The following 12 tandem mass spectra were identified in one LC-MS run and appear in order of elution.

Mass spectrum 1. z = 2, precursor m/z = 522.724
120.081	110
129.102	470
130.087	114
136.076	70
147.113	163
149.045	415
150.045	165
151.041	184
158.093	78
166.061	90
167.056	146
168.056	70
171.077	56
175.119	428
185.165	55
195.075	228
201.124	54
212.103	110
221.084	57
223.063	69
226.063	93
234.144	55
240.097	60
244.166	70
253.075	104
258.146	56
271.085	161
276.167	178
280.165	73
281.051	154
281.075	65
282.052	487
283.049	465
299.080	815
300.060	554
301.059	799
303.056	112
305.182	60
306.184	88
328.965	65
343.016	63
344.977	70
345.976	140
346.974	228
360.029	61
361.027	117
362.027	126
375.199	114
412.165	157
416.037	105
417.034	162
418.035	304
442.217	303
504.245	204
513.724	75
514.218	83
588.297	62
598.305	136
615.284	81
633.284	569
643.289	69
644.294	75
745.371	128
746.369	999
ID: C[+58.0055]HLEEAER
P(correct): 0.90
Marked peaks: {"746.369": "y6", "299.080": "b2", "633.284": "y5", "175.119": "y1", "442.217": "y7²⁺", "504.245": "y4", "271.085": "a2", "412.165": "b3", "375.199": "y3", "158.093": "y1-NH3", "513.724": "prec-H2O²⁺"}

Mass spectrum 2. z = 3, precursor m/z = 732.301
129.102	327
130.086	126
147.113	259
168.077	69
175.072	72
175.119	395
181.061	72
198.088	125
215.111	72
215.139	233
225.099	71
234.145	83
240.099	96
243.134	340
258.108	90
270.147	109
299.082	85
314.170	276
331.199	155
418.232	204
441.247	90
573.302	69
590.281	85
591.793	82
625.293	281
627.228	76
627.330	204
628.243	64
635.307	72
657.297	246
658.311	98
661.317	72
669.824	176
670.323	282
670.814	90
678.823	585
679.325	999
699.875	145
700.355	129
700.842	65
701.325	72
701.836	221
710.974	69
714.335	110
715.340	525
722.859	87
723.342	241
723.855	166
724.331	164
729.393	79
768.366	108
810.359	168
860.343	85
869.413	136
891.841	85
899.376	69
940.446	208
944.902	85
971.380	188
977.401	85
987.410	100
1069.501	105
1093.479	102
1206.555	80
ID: LEAVSHTSDM[+15.9949]HC[+58.0055]GYGDSPSK
P(correct): 0.90
Marked peaks: {"243.134": "b2", "129.102": "y1-H2O", "314.170": "b3", "147.113": "y1", "215.139": "a2", "940.446": "b9", "418.232": "y4", "971.380": "y9", "810.359": "y8", "331.199": "y3", "130.086": "y1-NH3", "590.281": "y6", "891.841": "y16²⁺", "234.145": "y2", "710.974": "prec-CH4SO³⁺", "628.243": "y11²⁺"}

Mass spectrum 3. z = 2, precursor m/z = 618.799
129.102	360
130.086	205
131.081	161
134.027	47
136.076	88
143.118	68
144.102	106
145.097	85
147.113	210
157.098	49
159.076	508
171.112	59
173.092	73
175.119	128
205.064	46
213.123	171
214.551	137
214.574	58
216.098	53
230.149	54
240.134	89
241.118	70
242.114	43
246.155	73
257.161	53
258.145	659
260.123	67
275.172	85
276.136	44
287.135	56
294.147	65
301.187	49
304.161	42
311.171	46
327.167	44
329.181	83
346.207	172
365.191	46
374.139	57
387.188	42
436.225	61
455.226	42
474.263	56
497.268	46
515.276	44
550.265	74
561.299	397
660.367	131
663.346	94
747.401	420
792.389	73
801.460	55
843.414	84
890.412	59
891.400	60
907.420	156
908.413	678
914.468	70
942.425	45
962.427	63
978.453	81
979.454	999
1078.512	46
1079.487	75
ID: TGVAC[+58.0055]SVSQAQK
P(correct): 0.90
Marked peaks: {"979.454": "y9", "908.413": "y8", "258.145": "b3", "159.076": "b2", "747.401": "y7", "561.299": "y5", "129.102": "y1-H2O", "147.113": "y1", "130.086": "y1-NH3", "346.207": "y3", "131.081": "a2", "660.367": "y6", "240.134": "b3-H2O", "275.172": "y2", "329.181": "b4", "143.118": "int. VA-CO", "962.427": "b10", "891.400": "b9", "890.412": "y8-H2O", "171.112": "int. VA", "474.263": "y4", "287.135": "int. SQA", "230.149": "a3", "216.098": "int. SQ", "257.161": "y2-H2O", "157.098": "int. GV", "301.187": "a4", "311.171": "b4-H2O", "1078.512": "y10", "365.191": "y7-H2O²⁺"}
Apparently also in the isolation window: SATADEINAAM[+15.9949]K, 2+, precursor 619.29. Ions: b3 260.123, y2 294.147, y4 436.225, y5 550.265, y6 663.346, y7 792.389, y8 907.420, y9 978.453

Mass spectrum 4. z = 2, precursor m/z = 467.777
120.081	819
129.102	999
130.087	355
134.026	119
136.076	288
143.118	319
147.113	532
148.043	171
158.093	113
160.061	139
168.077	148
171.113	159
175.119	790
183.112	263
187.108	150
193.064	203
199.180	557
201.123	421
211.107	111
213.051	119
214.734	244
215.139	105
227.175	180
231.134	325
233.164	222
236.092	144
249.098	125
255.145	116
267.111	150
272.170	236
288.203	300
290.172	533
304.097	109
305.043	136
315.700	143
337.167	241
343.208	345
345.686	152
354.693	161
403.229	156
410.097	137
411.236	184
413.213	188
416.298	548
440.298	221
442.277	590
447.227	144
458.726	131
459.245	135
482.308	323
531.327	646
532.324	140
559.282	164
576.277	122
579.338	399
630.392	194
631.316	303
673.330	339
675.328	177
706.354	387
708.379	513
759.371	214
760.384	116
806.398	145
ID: LLEHVAPR
P(correct): 0.99
Formula: C42H71N13O11; Theoretical neutral mass: 933.5396 Da; Share of listed intensity explained: 28%
Marked peaks: {"175.119": "y1", "442.277": "y4", "199.180": "a2", "290.172": "y5²⁺", "708.379": "y6", "579.338": "y5", "343.208": "y3", "272.170": "y2", "411.236": "y7²⁺", "227.175": "b2", "354.693": "y6²⁺", "345.686": "y6-H2O²⁺", "255.145": "y2-NH3", "158.093": "y1-NH3"}

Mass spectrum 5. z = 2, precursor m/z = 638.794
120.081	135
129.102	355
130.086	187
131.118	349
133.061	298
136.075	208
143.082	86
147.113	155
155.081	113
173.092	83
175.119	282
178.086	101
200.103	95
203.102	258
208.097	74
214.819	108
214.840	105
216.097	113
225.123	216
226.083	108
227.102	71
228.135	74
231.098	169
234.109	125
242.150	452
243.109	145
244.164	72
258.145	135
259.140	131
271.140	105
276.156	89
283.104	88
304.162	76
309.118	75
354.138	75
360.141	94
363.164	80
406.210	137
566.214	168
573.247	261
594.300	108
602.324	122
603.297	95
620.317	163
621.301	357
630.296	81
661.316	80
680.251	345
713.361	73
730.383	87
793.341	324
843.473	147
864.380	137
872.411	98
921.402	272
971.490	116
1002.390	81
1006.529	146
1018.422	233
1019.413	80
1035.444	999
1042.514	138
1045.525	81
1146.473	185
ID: IQNGALNC[+58.0055]EEK
P(correct): 0.90
Marked peaks: {"1035.444": "y9", "242.150": "b2", "129.102": "y1-H2O", "680.251": "y5", "793.341": "y6", "921.402": "y8", "573.247": "y10-H2O²⁺", "1018.422": "y9-NH3", "225.123": "b2-NH3", "130.086": "y1-NH3", "1146.473": "y10-NH3", "566.214": "y4", "147.113": "y1", "243.109": "int. NGA", "864.380": "y7", "258.145": "y2-H2O", "276.156": "y2"}

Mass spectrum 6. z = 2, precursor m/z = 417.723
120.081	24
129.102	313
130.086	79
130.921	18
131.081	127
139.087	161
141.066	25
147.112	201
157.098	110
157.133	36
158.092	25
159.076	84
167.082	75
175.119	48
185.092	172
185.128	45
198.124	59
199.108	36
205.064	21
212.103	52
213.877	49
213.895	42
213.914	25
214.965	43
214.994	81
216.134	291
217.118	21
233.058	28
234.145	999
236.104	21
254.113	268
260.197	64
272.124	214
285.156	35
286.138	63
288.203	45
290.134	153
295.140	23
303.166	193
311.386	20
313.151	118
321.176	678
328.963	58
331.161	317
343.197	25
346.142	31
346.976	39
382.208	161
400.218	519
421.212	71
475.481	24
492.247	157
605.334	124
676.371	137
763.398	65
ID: ASALAC[+58.0055]LK
P(correct): 0.90
Marked peaks: {"129.102": "y1-H2O", "147.112": "y1", "303.166": "y5²⁺", "382.208": "y7²⁺", "492.247": "y4", "676.371": "y6", "131.081": "a2", "605.334": "y5", "159.076": "b2", "130.086": "y1-NH3", "421.212": "y3", "763.398": "y7", "260.197": "y2", "212.103": "b3-H2O", "346.142": "int. LAC[+58.0055]", "141.066": "b2-H2O", "343.197": "b4"}

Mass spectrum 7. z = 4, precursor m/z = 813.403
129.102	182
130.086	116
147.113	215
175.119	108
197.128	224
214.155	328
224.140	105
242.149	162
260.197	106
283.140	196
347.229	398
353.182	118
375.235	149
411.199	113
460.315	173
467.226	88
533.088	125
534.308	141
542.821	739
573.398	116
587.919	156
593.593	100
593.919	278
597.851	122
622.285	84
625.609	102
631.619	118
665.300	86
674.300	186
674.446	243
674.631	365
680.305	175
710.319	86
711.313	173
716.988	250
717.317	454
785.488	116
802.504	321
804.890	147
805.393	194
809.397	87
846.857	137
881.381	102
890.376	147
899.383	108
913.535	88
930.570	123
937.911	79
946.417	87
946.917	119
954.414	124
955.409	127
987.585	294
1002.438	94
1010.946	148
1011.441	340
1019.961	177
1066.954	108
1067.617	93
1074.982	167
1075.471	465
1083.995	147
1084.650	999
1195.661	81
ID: QLQDQDKDKEDDGGHSLEQPGQQTLISLK
P(correct): 0.90
Formula: C135H220N40O53; Theoretical neutral mass: 3249.5749 Da; Share of listed intensity explained: 68%
Marked peaks: {"1084.650": "y10", "542.821": "y10²⁺", "1075.471": "b19-NH3²⁺", "347.229": "y3", "1011.441": "b18-NH3²⁺", "214.155": "a2", "802.504": "y7", "987.585": "y9", "674.446": "y6", "147.113": "y1", "283.140": "int. QPG", "129.102": "y1-H2O", "1019.961": "b18²⁺", "680.305": "b18³⁺", "460.315": "y4", "1074.982": "b19-H2O²⁺", "242.149": "b2", "1010.946": "b18-H2O²⁺", "890.376": "b16-NH3²⁺", "1083.995": "b19²⁺", "534.308": "y10-NH3²⁺", "846.857": "b15-NH3²⁺", "955.409": "b8-NH3 isotope", "954.414": "b8-NH3", "930.570": "y8", "597.851": "y11-H2O²⁺", "946.917": "b17-NH3²⁺", "353.182": "b3-NH3", "785.488": "y7-NH3", "130.086": "y1-NH3", "573.398": "y5", "411.199": "int. QPGQ", "260.197": "y2", "224.140": "b2-H2O", "1067.617": "y10-NH3", "467.226": "b4-H2O", "913.535": "y8-NH3", "946.417": "b17-H2O²⁺", "710.319": "b6-H2O", "1195.661": "y11-NH3"}

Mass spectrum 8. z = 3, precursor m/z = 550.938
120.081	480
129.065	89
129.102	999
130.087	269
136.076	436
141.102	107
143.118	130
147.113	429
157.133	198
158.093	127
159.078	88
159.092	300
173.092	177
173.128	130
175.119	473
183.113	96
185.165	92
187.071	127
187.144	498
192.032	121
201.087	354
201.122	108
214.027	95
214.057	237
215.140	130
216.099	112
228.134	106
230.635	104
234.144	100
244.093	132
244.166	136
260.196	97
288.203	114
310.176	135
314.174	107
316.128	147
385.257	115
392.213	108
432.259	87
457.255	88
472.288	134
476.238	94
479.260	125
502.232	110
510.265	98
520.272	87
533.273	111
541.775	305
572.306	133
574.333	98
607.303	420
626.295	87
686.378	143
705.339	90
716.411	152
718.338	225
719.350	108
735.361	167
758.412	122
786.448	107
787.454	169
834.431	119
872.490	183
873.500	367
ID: TLWETGEVQSQSASK
P(correct): 0.99
Formula: C70H111N19O27; Theoretical neutral mass: 1649.7897 Da; Share of listed intensity explained: 34%
Marked peaks: {"129.102": "y1-H2O", "187.144": "a2", "147.113": "y1", "607.303": "y6", "159.092": "W immonium", "130.087": "y1-NH3", "718.338": "y7-NH3", "735.361": "y7", "215.140": "b2", "834.431": "y8", "502.232": "y10-NH3²⁺", "392.213": "y4", "234.144": "y2", "520.272": "y5"}

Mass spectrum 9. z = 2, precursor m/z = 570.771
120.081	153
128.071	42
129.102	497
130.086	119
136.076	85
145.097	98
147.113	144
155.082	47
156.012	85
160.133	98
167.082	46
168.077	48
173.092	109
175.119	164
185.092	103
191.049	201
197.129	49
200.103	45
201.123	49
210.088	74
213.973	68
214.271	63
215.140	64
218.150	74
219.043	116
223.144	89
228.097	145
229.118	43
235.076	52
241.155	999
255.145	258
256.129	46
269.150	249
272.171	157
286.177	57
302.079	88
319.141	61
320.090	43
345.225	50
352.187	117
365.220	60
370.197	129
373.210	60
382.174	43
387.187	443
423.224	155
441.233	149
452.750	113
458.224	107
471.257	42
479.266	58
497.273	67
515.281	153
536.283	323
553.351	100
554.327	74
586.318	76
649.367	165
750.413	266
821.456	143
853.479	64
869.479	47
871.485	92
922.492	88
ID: GC[+58.0055]TATLGNFAK
P(correct): 0.90
Marked peaks: {"129.102": "y1-H2O", "536.283": "y5", "750.413": "y7", "191.049": "a2", "649.367": "y6", "120.081": "F immonium", "147.113": "y1", "821.456": "y8", "130.086": "y1-NH3", "219.043": "b2", "452.750": "y9-H2O²⁺", "302.079": "b3-H2O", "922.492": "y9", "218.150": "y2", "319.141": "int. GNF", "365.220": "y3", "479.266": "y4", "286.177": "int. ATL", "201.123": "y2-NH3", "320.090": "b3"}

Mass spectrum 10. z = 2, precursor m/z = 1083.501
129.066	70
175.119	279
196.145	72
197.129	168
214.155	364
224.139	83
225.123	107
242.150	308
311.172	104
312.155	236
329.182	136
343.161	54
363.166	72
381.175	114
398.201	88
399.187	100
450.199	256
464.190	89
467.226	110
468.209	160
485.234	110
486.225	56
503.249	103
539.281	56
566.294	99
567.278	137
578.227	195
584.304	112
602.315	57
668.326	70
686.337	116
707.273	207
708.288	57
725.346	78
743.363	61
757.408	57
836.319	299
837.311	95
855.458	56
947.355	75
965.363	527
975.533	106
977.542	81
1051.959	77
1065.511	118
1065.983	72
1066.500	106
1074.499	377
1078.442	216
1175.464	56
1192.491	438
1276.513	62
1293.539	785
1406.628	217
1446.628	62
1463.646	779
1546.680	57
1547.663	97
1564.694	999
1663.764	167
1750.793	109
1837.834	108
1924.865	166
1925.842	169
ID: QLSSSVTGLTNIEEENC[+58.0055]QR
P(correct): 0.90
Marked peaks: {"1564.694": "y13", "1293.539": "y10", "1463.646": "y12", "965.363": "y7", "1192.491": "y9", "1074.499": "prec-H2O²⁺", "214.155": "a2", "242.150": "b2", "836.319": "y6", "175.119": "y1", "312.155": "b3-NH3", "1406.628": "y11", "1078.442": "y8", "707.273": "y5", "578.227": "y4", "1663.764": "y14", "1924.865": "y17", "329.182": "b3", "686.337": "b7-NH3", "584.304": "b6-H2O", "485.234": "b5-H2O", "1750.793": "y15", "1837.834": "y16", "225.123": "b2-NH3", "311.172": "b3-H2O", "503.249": "b5", "399.187": "b4-NH3", "1547.663": "y13-NH3", "464.190": "y3", "398.201": "b4-H2O", "224.139": "b2-H2O", "947.355": "y7-H2O", "1276.513": "y10-NH3", "1446.628": "y12-NH3", "743.363": "b8-NH3", "1546.680": "y13-H2O", "602.315": "b6", "1175.464": "y9-NH3", "855.458": "b9-H2O", "486.225": "b5-NH3"}

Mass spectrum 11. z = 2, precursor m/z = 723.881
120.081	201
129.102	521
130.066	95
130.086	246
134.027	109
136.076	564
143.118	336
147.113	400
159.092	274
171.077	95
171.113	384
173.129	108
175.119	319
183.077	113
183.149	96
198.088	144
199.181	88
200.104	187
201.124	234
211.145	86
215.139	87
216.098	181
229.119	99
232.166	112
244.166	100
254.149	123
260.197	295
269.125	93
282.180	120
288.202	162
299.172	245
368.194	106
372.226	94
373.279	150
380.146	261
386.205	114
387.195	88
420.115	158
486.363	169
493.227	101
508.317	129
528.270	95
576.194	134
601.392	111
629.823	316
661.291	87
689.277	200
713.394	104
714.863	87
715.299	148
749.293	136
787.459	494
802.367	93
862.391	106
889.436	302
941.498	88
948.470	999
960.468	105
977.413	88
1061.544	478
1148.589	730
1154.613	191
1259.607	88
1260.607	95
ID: VAQSLC[+58.0055]GEDLIIK
P(correct): 0.90
Marked peaks: {"948.470": "y8", "1148.589": "y10", "129.102": "y1-H2O", "787.459": "y7", "1061.544": "y9", "147.113": "y1", "171.113": "b2", "143.118": "a2", "629.823": "y11-H2O²⁺", "260.197": "y2", "130.086": "y1-NH3", "299.172": "b3", "201.124": "int. SL", "200.104": "int. AQ", "216.098": "int. QS", "486.363": "y4", "373.279": "y3", "198.088": "int. QS-H2O", "386.205": "b4", "601.392": "y5", "173.129": "int. SL-CO", "368.194": "b4-H2O", "229.119": "int. DL", "1260.607": "y11-NH3 isotope", "1259.607": "y11-NH3"}

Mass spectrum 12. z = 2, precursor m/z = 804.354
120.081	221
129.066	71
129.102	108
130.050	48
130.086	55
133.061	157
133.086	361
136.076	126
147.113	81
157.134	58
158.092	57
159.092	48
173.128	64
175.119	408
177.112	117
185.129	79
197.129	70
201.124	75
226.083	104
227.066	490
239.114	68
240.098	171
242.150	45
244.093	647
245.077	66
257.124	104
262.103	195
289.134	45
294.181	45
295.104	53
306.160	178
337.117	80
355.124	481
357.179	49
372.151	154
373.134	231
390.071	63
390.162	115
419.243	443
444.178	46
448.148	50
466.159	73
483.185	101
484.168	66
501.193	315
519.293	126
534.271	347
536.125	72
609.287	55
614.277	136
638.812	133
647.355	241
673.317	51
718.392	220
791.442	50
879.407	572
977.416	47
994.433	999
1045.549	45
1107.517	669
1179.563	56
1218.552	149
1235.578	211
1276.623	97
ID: [+42.0106]-SDQQLDC[+58.0055]ALDLMR
P(correct): 0.90
Marked peaks: {"994.433": "y8", "1107.517": "y9", "244.093": "int. DQ", "879.407": "y7", "227.066": "b2-H2O", "355.124": "b3-H2O", "419.243": "y3", "175.119": "y1", "534.271": "y4", "501.193": "b4", "647.355": "y5", "373.134": "b3", "718.392": "y6", "1235.578": "y10", "306.160": "y2", "372.151": "int. DQQ", "1218.552": "y10-NH3", "614.277": "b5", "257.124": "int. QQ", "483.185": "b4-H2O", "185.129": "int. AL", "484.168": "b4-NH3", "245.077": "b2", "157.134": "int. AL-CO", "158.092": "y1-NH3", "609.287": "y10-H2O²⁺", "673.317": "y11-H2O²⁺", "357.179": "int. QLD", "130.050": "b1", "289.134": "y2-NH3", "242.150": "int. QL"}

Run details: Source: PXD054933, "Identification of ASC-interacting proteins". Species: Mus musculus. Experimental condition: material: bone marrow-derived macrophages; genotype: wild type; treatment: LPS plus ATP; dose: LPS 500 ng/mL, ATP 5 mM; extract: anti-ASC immunoprecipitation. The peptides come from proteins digested with trypsin. The peptide ions were fragmented by HCD; the mass spectrometer was Q Exactive HF.